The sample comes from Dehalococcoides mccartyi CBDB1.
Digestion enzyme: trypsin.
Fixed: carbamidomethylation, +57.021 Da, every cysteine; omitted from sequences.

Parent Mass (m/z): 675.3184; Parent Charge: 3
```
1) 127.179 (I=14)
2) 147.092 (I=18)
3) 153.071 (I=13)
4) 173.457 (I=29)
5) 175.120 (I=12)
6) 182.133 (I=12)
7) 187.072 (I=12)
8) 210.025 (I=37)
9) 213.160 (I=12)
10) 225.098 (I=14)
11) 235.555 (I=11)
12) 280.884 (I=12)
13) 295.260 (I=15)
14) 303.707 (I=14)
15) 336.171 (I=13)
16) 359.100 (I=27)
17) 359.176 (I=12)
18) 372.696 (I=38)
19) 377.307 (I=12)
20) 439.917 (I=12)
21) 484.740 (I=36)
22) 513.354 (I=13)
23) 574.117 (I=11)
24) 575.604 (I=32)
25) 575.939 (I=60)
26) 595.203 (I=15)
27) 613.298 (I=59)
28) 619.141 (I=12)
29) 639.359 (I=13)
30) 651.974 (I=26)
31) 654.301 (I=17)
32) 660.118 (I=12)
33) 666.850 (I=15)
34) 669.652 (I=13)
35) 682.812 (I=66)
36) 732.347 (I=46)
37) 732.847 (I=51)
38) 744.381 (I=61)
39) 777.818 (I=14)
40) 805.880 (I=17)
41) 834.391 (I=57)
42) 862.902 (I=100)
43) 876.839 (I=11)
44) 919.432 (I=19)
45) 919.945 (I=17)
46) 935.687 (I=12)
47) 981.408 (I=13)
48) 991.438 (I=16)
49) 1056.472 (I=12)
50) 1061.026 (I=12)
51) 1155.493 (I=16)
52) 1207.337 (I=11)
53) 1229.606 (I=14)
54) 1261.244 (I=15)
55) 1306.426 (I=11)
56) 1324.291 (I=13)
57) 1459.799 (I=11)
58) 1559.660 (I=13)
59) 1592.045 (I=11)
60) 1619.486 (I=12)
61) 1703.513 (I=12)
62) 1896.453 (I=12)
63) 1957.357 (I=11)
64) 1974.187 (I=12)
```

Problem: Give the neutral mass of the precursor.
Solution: 2022.933 Da [(m/z − 1.00728) × 3].

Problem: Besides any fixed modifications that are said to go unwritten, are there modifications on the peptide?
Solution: Modifications to report: none.

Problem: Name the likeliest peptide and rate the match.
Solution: ADIGGFVGHSDSHPQCLAR
Certainty: 0.99

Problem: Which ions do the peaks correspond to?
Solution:
mz,ion
175.120,y1
187.072,b2
372.696,y6^2+
484.740,y8^2+
575.604,y16^3+
575.939,y16^3+ isotope
613.298,y17^3+
654.301,y11^2+
682.812,y12^2+
732.347,y13^2+
732.847,y13^2+ isotope
744.381,y6
805.880,y14^2+
834.391,y15^2+
862.902,y16^2+
1056.472,b11